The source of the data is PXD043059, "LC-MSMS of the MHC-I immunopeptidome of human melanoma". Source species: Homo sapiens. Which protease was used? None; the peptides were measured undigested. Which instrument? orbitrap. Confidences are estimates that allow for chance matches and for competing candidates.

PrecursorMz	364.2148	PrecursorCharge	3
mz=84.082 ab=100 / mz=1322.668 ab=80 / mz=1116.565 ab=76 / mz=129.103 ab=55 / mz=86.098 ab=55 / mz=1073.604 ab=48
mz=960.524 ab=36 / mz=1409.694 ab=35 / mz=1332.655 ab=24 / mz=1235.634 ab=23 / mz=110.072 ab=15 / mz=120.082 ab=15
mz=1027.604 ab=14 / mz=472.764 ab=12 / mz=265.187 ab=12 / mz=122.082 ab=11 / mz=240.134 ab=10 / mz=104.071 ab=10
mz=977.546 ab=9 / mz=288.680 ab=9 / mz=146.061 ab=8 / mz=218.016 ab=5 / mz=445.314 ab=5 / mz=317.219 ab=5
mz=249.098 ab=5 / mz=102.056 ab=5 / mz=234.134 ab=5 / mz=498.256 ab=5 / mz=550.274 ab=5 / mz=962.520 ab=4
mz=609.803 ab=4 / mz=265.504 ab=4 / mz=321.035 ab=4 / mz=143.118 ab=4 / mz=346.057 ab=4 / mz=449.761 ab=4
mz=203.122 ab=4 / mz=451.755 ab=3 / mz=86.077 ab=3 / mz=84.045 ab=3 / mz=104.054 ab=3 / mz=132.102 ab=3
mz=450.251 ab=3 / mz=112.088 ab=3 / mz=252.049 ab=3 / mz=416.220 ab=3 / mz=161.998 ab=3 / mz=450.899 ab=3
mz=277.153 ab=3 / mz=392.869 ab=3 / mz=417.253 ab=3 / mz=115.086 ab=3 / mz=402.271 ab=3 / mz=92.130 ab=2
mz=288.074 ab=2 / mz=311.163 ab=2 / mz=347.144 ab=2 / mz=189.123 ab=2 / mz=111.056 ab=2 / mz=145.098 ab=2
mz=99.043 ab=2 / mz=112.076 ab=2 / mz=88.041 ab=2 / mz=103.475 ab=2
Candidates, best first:
1) KEKEMKKGI (fairly high, 90%)
Mods: none | Monoisotopic mass: 1089.6216 Da | Error: +0.9 ppm | Explained intensity: 28% | Bonds covered: 6 of 8 | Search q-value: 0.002 | Source protein: Proliferation-associated protein 2G4 (PA2G4, Q9UQ80) | Protein positions: 66-74
Peak identities:
84.045,imm(E-H2O)
84.082,imm(K-NH3)
86.098,imm(L/I)
102.056,imm(E)
104.054,imm(M)
132.102,y(1)
189.123,y(2)
240.134,b(2)-H2O
288.680,y(5) 2+
317.219,y(3)
417.253,y(7) 2+
445.314,y(4)
451.755,b(7) 2+
472.764,y(8)-H2O 2+
498.256,b(4)-NH3